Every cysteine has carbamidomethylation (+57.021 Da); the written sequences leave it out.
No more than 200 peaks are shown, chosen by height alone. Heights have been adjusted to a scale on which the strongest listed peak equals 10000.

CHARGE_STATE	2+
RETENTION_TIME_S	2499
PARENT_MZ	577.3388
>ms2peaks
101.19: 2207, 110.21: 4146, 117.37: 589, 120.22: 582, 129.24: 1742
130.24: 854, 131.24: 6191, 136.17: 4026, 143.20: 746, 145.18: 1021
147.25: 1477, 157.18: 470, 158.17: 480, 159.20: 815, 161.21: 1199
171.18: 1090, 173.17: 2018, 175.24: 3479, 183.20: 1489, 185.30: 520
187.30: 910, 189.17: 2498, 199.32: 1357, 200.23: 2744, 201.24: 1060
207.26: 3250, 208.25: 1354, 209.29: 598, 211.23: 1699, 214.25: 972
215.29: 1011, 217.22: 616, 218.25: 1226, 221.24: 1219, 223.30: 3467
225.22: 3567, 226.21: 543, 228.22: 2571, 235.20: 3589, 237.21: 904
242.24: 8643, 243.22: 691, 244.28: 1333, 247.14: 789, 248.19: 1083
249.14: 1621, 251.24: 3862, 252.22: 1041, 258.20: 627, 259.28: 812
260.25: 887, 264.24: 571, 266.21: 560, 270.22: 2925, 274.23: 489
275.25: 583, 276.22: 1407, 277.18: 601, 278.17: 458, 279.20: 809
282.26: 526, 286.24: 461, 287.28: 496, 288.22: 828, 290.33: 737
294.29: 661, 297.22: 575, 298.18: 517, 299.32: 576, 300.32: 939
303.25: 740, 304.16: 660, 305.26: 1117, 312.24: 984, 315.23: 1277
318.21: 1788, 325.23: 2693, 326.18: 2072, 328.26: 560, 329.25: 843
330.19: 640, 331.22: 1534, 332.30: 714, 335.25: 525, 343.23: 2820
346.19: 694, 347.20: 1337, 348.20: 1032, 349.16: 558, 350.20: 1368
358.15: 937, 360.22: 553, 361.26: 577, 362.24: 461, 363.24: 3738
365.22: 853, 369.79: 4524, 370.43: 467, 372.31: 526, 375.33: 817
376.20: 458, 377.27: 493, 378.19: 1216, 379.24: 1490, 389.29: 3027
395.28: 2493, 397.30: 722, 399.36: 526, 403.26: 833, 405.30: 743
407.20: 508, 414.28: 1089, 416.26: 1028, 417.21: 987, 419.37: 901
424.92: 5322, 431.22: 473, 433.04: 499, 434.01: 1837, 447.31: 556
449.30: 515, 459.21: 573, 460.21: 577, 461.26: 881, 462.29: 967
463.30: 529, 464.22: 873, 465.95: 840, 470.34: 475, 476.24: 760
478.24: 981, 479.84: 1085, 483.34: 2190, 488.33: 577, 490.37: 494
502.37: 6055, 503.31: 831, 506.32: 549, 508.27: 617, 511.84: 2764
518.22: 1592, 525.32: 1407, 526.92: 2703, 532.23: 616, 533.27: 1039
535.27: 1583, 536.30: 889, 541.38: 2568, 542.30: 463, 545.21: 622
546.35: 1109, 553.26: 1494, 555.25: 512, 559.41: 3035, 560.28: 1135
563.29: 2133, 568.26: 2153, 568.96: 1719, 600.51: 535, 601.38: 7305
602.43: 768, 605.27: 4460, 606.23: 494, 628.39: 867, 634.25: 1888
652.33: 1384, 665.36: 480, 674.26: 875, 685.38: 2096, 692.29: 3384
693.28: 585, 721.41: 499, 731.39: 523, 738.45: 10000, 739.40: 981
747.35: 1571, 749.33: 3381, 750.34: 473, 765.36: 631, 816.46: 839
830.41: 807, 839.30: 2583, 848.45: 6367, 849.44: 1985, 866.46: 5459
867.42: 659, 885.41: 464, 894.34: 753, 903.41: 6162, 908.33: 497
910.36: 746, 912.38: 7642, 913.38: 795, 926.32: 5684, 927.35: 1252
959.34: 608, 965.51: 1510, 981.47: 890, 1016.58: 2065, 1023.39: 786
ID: TSVQHVILTR (0.99)
Chemical formula: C50H88N16O15
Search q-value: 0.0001
Stretches of unproven order: T1-S2
Peak assignments: [(110.21, "imm H"), (175.24, "y1"), (189.17, "b2"), (260.25, "a3"), (270.22, "b3-H2O"), (276.22, "y2"), (288.22, "b3"), (369.79, "y6^2"), (389.29, "y3"), (416.26, "b4"), (502.37, "y4"), (503.31, "y4 isotope"), (535.27, "b5-H2O"), (553.26, "b5"), (568.26, "p-H2O^2"), (601.38, "y5"), (602.43, "y5 isotope"), (652.33, "b6"), (721.41, "y6-NH3"), (738.45, "y6"), (739.40, "y6 isotope"), (765.36, "b7"), (866.46, "y7"), (867.42, "y7 isotope"), (965.51, "y8")]

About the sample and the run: The sample originates from Salmonella phage SPN3US. Recorded for this sample: material: cells; medium: M9CA medium with glucose. Digestion was done with trypsin. Mass spectrometer: Orbitrap Fusion Lumos. Low-resolution MS/MS; allow 0.5 m/z on fragment masses.